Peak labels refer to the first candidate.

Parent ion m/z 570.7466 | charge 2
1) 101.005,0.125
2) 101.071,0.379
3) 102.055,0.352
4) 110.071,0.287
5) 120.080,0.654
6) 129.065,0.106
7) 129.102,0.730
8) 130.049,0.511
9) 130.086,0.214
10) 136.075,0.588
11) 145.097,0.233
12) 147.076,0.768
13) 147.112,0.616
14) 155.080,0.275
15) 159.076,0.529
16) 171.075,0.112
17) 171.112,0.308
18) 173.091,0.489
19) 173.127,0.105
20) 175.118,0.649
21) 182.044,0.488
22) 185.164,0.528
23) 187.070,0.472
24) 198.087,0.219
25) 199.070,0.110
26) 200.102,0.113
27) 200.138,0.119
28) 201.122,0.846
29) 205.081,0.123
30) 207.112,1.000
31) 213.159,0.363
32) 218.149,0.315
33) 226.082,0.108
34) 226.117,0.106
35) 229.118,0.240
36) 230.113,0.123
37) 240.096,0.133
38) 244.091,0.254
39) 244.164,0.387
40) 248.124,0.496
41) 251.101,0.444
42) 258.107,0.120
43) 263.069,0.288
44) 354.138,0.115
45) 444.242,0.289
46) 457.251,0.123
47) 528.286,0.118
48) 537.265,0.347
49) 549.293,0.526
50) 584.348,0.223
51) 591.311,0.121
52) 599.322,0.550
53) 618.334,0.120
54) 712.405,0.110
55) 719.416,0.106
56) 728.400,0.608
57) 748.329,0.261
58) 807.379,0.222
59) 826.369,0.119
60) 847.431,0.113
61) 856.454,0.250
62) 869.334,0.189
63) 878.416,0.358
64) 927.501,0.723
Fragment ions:
y1 +K 147.11
y2 +A 218.15
y4 +PE 444.24
y5 +F 591.31
y7 +TD 807.38
y8 +A 878.42
b2 +DM(+15.99) 263.07
y1-H2O 129.10
y1-NH3 130.09
y2-H2O 200.14
y2-NH3 201.12
b2-CH4SO 199.07
Imm-E 102.06
Imm-F 120.08
Proposed sequence: DM(+15.99)ATDFPEAK (99%)
Mods: oxidation on M2; Theoretical neutral mass: 1139.4805 Da; Mass error: -1.6 ppm; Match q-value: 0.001; From protein: cGAMP-activated phospholipase (capV, Q9KVG8); Location: 220-229; Organism: Vibrio cholerae

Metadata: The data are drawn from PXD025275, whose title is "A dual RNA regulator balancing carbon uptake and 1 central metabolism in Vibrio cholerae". The analysed material came from Vibrio cholerae O1 biovar El Tor str. N16961. Conditions of this sample: material: cell lysate immunoprecipitate; genotype: wild type with empty vector control; treatment: anti-FLAG pull-down; medium: LB; time: mid-log phase. The sample was digested using trypsin. The instrument in this experiment was Q Exactive Plus; ions were fragmented by HCD.